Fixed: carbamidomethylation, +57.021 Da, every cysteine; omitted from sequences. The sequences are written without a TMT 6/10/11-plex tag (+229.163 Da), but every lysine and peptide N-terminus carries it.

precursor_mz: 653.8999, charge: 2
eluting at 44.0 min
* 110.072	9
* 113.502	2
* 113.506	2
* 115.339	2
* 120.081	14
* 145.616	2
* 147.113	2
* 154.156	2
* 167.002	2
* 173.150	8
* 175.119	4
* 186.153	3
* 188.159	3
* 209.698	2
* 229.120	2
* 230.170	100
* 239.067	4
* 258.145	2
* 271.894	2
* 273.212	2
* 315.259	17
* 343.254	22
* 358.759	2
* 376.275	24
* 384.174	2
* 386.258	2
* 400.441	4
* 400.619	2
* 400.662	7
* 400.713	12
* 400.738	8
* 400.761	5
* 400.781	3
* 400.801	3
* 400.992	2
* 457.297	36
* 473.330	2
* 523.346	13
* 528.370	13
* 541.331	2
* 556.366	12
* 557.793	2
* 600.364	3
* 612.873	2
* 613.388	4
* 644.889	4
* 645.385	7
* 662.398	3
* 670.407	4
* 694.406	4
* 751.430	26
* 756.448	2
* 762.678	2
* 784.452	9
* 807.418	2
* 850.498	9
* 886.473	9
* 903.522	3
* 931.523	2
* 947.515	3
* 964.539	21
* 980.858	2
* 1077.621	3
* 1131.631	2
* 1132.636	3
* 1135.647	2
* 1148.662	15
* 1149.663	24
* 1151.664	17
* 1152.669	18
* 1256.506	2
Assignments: 376.275 y1 +K; 523.346 y2 +F; 694.406 y4 +GN; 751.430 y5 +G; 850.498 y6 +V; 964.539 y7 +N; 343.254 b1 +L; 457.297 b2 +N; 556.366 b3 +V; 613.388 b4 +G; 670.407 b5 +G; 784.452 b6 +N; 931.523 b7 +F; 947.515 y7-NH3; 315.259 a1; 528.370 a3; 903.522 a7; 644.889 prec-H2O^2; 645.385 prec-NH3^2; 120.081 imm. F; 230.170 tag ion
Leading candidate: LNVGGNFK, 99%
Share of listed intensity explained: 61%
Cleavages seen: 7 of 7
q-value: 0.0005
Residues the ladder does not order: none

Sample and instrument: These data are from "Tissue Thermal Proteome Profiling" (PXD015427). The sample was taken from Rattus norvegicus. Peptides were generated by digestion with trypsin. MS instrument: Q Exactive | fragmentation: HCD.